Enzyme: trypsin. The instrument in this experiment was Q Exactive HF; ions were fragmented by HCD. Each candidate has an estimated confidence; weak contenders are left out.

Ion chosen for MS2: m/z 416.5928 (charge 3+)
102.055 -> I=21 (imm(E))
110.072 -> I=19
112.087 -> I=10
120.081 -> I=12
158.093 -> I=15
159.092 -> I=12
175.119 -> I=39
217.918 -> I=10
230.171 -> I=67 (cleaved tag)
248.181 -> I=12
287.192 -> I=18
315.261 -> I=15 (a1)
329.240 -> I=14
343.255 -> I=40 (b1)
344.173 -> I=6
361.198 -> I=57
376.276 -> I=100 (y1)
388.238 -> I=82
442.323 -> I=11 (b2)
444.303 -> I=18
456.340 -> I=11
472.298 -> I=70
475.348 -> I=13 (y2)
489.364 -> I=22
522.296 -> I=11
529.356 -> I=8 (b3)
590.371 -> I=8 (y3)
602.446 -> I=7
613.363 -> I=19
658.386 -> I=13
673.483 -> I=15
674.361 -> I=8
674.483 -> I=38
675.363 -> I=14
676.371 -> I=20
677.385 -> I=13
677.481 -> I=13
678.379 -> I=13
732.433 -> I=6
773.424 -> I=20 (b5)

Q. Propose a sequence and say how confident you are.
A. [TMT6plex]-LVSEDVK[TMT6plex]
Confidence: firm

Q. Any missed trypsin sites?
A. The peptide contains none.

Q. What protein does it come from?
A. Sortilin-related receptor (Sorl1, P0DSP1), residues 915 to 921.

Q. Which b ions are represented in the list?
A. b1, b2, b3 and b5.

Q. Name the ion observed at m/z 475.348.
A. m/z 475.348 represents y2, namely the last 2 residues (VK), charge 1+.